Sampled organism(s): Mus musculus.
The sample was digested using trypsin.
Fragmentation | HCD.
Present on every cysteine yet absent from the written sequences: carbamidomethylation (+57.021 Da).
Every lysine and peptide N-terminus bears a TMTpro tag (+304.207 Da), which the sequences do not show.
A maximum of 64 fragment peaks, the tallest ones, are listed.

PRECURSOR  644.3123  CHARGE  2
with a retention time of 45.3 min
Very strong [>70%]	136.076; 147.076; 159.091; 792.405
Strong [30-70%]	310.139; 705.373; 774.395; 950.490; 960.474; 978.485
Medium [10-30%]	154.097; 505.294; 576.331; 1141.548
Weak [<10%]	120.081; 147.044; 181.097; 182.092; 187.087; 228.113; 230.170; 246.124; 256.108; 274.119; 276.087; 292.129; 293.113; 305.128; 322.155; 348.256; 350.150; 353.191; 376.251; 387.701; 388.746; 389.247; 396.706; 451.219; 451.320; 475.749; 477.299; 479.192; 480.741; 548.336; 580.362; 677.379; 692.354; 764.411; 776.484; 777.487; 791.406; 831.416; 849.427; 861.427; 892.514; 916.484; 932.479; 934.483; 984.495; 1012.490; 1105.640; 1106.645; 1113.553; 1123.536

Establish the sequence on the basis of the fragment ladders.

The precursor ion at m/z 644.3123 carries charge 2+, so its neutral mass is 1286.610 Da.

b series, N-terminal end first, starting from the mass of a proton (1.007):
b1 376.251: +375.244 = A with the terminal +304.21
b2 505.294: +129.043 = E
b3 576.331: +71.037 = A
b4 705.373: +129.042 = E
b5 792.405: +87.032 = S
b6 978.485: +186.080 = W
b7 1141.548: +163.063 = Y
From the end of the b ladder to the whole peptide (MH+, less water): 128.06 = Q

Peptide matched to the spectrum: AEAESWYQ, computed mass 1286.610 Da.

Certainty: 0.99
Identified fragments:
m/z 792.405: b_5
m/z 159.091: imm(W)
m/z 136.076: imm(Y)
m/z 147.076: y_1
m/z 774.395: b_5-H2O
m/z 705.373: b_4
m/z 310.139: y_2
m/z 978.485: b_6
m/z 960.474: b_6-H2O
m/z 950.490: a_6
m/z 576.331: b_3
m/z 1141.548: b_7
m/z 505.294: b_2
m/z 293.113: y_2-NH3
m/z 376.251: b_1
m/z 1113.553: a_7
m/z 764.411: a_5
m/z 677.379: a_4
m/z 274.119: internal-SW
m/z 246.124: internal-SW-CO
m/z 322.155: internal-WY-CO
m/z 1123.536: b_7-H2O
m/z 256.108: internal-SW-H2O
m/z 548.336: a_3
m/z 348.256: a_1
m/z 292.129: y_2-H2O
m/z 350.150: internal-WY
m/z 477.299: a_2
m/z 479.192: y_3-NH3